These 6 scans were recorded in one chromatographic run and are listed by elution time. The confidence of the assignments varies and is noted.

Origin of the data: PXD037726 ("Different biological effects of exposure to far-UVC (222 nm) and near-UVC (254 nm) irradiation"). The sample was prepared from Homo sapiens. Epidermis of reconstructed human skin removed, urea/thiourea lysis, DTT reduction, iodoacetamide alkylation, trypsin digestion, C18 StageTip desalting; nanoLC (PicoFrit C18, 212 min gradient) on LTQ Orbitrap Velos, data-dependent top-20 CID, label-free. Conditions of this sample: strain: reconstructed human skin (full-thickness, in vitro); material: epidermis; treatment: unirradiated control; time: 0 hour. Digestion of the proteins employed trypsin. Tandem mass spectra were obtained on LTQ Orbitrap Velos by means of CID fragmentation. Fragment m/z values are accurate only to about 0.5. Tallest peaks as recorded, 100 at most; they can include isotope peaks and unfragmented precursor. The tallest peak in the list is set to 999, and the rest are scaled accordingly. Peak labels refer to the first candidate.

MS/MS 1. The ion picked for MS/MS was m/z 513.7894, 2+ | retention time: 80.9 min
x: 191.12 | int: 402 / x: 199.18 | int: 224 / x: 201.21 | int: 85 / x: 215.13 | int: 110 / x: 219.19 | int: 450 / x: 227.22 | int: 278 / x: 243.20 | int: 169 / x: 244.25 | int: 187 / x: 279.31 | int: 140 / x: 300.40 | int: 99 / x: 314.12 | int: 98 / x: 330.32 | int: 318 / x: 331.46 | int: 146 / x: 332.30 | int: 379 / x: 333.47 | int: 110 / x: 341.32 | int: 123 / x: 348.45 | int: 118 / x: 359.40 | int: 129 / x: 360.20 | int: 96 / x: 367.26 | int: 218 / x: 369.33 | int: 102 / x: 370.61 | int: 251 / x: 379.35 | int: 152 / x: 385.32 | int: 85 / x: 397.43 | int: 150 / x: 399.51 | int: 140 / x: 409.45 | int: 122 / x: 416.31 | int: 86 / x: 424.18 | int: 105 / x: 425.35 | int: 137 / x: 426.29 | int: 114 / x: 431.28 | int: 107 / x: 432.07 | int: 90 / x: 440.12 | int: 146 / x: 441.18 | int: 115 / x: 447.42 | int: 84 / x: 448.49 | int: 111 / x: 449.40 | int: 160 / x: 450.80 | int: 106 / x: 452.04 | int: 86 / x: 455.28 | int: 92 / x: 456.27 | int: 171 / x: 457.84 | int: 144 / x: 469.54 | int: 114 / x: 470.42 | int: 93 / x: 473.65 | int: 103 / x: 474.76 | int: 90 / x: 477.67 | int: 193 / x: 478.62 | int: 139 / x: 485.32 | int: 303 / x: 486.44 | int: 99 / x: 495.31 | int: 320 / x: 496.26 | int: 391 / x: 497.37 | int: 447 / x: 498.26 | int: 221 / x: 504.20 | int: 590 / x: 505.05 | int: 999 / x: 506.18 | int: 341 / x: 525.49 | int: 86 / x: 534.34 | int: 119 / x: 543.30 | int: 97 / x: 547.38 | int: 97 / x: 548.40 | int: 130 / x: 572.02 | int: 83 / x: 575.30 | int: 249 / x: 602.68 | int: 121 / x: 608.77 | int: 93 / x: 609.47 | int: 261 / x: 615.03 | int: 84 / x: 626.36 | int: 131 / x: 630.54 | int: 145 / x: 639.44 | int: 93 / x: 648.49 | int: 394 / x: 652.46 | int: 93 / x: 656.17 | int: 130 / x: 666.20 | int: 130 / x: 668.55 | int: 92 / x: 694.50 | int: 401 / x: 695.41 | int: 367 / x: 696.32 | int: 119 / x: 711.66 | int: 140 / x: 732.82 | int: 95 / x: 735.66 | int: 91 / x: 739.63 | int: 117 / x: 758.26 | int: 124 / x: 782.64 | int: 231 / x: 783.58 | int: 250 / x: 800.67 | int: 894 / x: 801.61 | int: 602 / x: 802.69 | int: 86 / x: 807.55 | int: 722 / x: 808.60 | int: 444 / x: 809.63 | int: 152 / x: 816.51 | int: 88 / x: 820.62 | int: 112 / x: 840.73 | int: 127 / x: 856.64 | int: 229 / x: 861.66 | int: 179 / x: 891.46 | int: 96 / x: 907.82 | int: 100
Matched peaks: 397.43 y3, 496.26 y4, 609.47 y5, 783.58 y7, 840.73 y8, 244.25 b2, 505.05 precursor-H2O++
Best match: WGSSLVIHK (90%)
Intensity explained: 12%

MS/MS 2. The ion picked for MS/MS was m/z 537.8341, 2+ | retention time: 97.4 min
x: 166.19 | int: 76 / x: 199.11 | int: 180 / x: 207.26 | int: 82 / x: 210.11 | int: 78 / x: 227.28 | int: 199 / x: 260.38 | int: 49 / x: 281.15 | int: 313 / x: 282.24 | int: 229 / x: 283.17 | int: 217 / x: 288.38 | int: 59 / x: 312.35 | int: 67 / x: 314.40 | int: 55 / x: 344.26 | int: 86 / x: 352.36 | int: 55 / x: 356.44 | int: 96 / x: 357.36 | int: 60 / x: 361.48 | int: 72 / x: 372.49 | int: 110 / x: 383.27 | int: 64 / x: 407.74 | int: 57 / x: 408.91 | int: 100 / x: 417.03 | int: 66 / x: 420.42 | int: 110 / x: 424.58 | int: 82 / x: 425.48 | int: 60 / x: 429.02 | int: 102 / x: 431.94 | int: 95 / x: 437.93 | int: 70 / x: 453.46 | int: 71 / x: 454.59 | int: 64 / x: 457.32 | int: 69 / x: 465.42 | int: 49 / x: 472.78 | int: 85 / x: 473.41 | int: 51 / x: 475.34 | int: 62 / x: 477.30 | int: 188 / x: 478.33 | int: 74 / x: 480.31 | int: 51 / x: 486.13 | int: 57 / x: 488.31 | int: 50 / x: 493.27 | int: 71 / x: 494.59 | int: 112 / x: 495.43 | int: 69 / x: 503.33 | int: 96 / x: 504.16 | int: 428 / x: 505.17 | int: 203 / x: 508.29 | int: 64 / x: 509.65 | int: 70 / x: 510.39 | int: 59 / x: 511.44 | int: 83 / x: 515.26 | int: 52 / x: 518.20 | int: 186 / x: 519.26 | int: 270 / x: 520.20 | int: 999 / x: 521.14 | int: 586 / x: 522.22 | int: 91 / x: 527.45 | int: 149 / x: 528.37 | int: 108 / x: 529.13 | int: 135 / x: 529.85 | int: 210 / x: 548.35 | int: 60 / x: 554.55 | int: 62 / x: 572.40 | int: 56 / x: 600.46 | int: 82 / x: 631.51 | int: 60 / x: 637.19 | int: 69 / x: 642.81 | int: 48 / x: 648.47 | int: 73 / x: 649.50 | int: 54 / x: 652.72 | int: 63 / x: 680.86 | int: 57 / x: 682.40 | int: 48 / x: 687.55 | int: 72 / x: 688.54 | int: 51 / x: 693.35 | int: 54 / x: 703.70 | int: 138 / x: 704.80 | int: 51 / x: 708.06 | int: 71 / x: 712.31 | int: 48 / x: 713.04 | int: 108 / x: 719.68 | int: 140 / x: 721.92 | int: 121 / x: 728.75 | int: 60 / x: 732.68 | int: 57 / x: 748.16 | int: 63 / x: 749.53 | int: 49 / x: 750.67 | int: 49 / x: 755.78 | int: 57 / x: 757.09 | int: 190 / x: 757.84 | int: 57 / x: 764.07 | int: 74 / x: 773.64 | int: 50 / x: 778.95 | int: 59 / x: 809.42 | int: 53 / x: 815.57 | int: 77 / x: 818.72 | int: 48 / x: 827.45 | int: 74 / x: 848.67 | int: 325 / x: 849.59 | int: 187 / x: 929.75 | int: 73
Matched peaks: 260.38 y2, 719.68 y6, 848.67 y7, 227.28 b2, 356.44 b3, 503.33 b4, 631.51 b5, 815.57 b7, 529.13 precursor-H2O++, 849.59 y7 isotope
Best match: LLEFQLALK (40%)

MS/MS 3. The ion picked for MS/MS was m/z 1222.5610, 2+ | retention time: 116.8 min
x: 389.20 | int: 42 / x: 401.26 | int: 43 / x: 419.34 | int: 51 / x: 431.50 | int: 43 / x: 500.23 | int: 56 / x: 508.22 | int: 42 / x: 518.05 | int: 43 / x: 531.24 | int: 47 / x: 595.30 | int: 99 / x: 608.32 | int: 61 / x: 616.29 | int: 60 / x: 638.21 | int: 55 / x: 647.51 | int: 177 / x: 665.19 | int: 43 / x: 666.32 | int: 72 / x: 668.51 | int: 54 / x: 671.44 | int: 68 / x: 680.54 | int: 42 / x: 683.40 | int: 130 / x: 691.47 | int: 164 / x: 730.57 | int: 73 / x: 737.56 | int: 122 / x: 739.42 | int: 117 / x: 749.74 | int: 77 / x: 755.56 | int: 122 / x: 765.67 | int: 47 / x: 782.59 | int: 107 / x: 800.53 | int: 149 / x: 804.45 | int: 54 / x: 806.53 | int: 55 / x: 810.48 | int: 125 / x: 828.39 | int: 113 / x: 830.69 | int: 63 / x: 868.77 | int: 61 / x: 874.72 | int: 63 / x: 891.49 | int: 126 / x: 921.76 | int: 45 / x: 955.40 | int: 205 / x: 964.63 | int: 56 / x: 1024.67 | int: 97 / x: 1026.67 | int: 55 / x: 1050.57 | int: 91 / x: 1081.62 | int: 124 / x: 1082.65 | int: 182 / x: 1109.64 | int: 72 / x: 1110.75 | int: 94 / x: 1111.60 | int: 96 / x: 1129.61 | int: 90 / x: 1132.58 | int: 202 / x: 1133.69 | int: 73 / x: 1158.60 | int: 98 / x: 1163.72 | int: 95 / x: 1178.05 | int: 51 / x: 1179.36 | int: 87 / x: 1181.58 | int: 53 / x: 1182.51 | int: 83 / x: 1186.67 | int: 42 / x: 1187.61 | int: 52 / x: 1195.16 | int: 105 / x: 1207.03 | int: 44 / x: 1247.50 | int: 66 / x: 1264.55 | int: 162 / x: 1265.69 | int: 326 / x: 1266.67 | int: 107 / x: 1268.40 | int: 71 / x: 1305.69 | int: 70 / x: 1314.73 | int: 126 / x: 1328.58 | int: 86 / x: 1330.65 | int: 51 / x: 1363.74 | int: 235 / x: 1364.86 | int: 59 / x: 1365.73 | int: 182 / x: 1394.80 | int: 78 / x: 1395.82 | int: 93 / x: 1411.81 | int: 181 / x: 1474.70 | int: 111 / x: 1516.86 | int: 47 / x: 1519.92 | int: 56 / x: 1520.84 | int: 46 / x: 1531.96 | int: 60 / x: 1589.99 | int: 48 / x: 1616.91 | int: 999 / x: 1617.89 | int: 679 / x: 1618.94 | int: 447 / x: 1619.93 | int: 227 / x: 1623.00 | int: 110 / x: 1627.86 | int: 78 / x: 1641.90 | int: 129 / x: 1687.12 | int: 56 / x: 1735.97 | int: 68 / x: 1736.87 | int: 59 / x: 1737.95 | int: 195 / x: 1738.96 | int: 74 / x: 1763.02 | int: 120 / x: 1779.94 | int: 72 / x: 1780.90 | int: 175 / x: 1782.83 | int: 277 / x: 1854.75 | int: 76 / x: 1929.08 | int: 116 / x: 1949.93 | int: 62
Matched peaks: 531.24 y5, 691.47 y6, 804.45 y7, 1163.72 y10, 1264.55 y11, 1363.74 y12, 1519.92 y14, 1616.91 y15, 1779.94 y16, 419.34 b3, 665.19 b5, 828.39 b6, 1081.62 b9, 1395.82 b12, 1763.02 y16-NH3, 401.26 b3-H2O, 500.23 b4-H2O, 647.51 b5-H2O, 810.48 b6-H2O, 1735.97 b15-H2O, 800.53 a6, 1364.86 y12 isotope, 1520.84 y14 isotope, 1617.89 y15 isotope
Best match: EC[+57.0215]EVFYPGVVTNNMIC[+57.0215]AGLDR (99%)
Intensity explained: 34%

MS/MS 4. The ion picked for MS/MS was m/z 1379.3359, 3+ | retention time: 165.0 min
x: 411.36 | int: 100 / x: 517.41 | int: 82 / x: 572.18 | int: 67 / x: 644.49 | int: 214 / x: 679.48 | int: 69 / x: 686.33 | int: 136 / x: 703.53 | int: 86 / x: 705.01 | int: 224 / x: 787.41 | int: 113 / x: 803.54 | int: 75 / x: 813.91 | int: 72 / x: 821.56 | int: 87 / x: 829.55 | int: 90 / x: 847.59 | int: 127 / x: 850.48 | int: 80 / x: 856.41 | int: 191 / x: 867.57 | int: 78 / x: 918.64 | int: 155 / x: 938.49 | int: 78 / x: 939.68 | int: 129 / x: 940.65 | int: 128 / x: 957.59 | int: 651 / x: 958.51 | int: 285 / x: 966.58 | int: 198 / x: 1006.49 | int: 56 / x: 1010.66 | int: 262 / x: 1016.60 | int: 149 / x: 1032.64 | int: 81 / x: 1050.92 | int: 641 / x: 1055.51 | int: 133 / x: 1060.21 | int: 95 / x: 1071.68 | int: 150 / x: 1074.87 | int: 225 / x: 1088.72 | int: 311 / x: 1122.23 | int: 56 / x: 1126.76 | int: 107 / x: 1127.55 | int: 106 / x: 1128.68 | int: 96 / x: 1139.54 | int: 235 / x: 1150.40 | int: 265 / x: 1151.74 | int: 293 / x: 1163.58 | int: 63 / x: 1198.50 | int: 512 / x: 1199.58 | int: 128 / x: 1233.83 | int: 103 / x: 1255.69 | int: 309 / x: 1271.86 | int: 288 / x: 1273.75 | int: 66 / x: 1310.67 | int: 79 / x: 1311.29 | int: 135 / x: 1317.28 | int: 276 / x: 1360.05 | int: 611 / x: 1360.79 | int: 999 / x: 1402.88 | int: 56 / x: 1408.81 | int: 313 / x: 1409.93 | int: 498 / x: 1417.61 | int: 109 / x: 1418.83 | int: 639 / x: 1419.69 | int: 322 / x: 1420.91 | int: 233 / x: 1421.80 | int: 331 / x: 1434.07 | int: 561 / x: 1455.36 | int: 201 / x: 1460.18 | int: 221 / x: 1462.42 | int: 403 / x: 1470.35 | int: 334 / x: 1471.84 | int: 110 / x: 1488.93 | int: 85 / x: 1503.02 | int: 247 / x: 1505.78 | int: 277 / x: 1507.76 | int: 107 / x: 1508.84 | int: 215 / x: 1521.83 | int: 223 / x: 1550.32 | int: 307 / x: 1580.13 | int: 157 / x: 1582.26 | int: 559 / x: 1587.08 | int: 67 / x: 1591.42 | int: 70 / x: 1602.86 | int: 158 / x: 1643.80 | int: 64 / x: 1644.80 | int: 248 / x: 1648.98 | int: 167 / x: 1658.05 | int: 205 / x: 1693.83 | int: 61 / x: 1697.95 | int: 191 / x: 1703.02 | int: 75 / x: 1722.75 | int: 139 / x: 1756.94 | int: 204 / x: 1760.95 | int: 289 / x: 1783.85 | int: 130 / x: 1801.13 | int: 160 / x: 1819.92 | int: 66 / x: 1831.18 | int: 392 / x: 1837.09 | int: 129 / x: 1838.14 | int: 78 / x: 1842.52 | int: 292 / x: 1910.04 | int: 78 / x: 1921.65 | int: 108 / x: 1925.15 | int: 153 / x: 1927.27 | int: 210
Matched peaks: 679.48 y6, 957.59 y8, 1198.50 y11, 1408.81 y13, 705.01 y13++, 1050.92 y20++, 1360.05 y26++, 1550.32 y29++, 1756.94 y33++, 1271.86 b13, 1418.83 b14, 1505.78 b15, 1602.86 b16, 1837.09 b18, 703.53 b8-H2O, 918.64 b10-H2O, 1819.92 b18-NH3, 821.56 a9, 958.51 y8 isotope, 1199.58 y11 isotope, 1419.69 b14 isotope, 1838.14 b18 isotope
Best match: SPLASPAPQSTSFFSPSFSLGLGDDSFPIAGIYDTTTDNK (90%)
Intensity explained: 30%

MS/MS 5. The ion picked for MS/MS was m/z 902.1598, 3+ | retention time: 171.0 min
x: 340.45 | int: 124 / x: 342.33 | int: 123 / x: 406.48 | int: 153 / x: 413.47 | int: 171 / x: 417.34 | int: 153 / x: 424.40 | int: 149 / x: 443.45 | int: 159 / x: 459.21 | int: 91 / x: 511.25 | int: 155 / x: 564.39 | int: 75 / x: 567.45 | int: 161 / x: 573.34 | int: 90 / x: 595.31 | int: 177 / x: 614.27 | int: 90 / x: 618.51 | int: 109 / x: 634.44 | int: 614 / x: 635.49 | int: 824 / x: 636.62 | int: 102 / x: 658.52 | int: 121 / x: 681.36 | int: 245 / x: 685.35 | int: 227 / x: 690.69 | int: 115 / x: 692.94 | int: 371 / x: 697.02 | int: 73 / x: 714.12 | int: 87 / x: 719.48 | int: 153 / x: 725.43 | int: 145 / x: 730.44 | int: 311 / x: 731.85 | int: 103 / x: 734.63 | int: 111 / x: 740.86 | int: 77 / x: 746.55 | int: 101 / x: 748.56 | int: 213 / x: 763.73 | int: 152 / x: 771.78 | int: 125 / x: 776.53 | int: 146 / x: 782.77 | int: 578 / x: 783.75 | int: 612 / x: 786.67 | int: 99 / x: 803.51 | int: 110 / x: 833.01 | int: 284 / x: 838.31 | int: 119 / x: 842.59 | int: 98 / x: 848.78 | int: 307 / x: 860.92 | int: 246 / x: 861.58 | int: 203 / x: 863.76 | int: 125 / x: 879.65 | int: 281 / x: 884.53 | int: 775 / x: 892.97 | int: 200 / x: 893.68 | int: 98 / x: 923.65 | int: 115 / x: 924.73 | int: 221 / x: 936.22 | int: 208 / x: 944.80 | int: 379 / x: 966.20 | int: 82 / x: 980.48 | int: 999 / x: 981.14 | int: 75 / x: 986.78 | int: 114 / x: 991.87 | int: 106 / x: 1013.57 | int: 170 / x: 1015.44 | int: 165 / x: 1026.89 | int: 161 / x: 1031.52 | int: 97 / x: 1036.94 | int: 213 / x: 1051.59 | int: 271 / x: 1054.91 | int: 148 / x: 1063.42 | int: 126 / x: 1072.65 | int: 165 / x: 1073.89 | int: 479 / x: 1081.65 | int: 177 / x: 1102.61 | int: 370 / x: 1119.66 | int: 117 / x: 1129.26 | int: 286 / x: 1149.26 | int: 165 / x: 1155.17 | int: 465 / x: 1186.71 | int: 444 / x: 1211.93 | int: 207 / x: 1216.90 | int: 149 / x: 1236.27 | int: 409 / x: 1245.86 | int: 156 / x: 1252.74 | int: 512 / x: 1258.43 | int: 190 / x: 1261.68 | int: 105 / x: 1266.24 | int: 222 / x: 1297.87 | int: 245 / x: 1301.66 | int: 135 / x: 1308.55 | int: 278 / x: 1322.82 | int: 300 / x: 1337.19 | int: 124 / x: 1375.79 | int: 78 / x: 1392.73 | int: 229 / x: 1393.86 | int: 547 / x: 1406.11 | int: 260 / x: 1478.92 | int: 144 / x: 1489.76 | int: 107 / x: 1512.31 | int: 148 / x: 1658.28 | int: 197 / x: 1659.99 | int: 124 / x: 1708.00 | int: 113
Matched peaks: -
Best match: unknown

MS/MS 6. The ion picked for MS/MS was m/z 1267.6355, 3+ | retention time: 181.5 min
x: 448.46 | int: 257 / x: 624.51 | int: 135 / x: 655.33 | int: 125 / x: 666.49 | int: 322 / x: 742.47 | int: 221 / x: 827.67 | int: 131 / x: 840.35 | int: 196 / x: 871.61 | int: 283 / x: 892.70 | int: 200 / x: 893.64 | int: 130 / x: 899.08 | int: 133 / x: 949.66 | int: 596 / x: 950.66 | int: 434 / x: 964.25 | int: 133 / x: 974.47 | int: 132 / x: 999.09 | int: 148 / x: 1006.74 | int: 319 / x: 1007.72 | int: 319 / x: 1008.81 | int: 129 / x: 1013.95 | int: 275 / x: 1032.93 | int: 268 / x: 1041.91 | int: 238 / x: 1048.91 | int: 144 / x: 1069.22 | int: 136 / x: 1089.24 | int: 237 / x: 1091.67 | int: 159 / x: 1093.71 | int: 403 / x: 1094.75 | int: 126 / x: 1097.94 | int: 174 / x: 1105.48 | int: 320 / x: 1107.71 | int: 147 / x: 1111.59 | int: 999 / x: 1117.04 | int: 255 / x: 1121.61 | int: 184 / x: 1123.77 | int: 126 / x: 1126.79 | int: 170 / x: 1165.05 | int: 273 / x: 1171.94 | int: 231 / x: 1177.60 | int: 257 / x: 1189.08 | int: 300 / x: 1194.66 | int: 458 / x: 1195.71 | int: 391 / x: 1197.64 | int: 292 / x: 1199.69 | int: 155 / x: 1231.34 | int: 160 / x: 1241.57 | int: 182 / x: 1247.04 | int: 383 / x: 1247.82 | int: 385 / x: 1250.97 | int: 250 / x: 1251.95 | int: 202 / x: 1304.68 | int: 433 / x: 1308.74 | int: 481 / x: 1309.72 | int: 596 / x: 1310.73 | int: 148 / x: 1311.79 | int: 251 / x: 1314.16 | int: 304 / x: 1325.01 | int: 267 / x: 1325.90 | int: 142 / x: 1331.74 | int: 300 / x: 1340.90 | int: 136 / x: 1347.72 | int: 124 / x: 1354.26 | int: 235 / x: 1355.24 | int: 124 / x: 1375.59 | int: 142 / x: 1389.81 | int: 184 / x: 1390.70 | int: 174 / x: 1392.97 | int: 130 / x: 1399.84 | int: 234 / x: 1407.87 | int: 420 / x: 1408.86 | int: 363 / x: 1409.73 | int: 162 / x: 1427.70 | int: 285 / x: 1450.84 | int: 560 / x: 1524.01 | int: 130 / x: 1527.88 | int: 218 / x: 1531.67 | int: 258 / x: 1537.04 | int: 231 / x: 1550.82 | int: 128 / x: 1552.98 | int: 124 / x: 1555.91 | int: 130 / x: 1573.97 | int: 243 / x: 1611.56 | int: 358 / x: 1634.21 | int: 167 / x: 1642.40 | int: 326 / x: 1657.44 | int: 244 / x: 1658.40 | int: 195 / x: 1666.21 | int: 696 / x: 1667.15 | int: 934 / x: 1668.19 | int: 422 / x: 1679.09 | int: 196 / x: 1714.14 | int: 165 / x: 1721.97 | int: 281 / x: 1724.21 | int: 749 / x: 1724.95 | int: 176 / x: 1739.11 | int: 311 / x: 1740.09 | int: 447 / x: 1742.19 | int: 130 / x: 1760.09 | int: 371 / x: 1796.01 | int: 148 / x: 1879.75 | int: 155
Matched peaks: 448.46 y4, 666.49 y6, 892.70 y8, 949.66 y9, 1006.74 y10, 1093.71 y11, 1194.66 y12, 1308.74 y13, 1407.87 y14, 1796.01 y17, 1666.21 y31++, 742.47 b8, 1331.74 b13, 1739.11 b16, 1197.64 b22++, 1721.97 b16-NH3, 1389.81 y14-H2O or b26-NH3++, 1573.97 y29++ or b15-H2O, 893.64 y8 isotope, 950.66 y9 isotope, 1094.75 y11 isotope, 1195.71 y12 isotope, 1408.86 y14 isotope
Best match: GNIADPSSPELLHFLFGPLQM[+15.9949]IVNTSGGPEFASSVR (90%)
Intensity explained: 28%